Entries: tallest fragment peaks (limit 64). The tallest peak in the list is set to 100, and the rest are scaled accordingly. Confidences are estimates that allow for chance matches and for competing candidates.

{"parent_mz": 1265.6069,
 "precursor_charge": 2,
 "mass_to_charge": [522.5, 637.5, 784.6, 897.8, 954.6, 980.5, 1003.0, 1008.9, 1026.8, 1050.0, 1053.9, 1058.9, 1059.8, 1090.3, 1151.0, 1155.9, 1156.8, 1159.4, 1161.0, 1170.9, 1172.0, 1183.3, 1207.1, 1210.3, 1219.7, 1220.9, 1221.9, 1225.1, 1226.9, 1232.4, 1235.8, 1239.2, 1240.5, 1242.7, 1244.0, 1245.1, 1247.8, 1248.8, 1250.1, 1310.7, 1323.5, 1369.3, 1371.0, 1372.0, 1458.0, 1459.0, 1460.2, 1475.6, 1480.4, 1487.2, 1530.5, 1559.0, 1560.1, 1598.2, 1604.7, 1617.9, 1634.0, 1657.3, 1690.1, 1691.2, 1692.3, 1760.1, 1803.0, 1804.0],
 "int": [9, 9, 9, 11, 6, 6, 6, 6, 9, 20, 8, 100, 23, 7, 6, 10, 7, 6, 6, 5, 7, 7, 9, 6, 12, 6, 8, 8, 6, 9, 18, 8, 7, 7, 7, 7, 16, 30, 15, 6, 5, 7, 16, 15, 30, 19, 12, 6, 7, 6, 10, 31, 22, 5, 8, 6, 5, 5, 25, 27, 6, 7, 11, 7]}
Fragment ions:
- 522.5: y4+
- 637.5: y5+
- 784.6: y6+
- 897.8: y7+
- 954.6: b9-H2O+
- 1008.9: y8-H2O+
- 1026.8: y8+
- 1058.9: y18++
- 1155.9: y9+
- 1156.8: y9+ isotope
- 1244.0: b12-H2O+
- 1371.0: y11+
- 1372.0: y11+ isotope
- 1458.0: y12+
- 1459.0: y12+ isotope
- 1559.0: y13+
- 1560.1: y13+ isotope
- 1634.0: b15+
- 1690.1: y14+
- 1691.2: y14+ isotope
- 1803.0: y15+
- 1804.0: y15+ isotope
Likeliest peptide: VDSIPSEIMTSTNEELFDYIAR
Match confidence: firm
Monoisotopic mass: 2529.1945 Da; Bond coverage: 12 of 21; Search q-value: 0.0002; Measured neutral mass: 2529.199 Da; Residues the ladder does not order: V1-I4, P5-E7, T12-N13, Y19-R22

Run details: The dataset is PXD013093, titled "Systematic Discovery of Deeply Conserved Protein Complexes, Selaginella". The sample was obtained from Selaginella moellendorffii. Proteins were digested with trypsin. Instrument used: Orbitrap Fusion Lumos. MS2 resolution: low (0.5 m/z tolerance).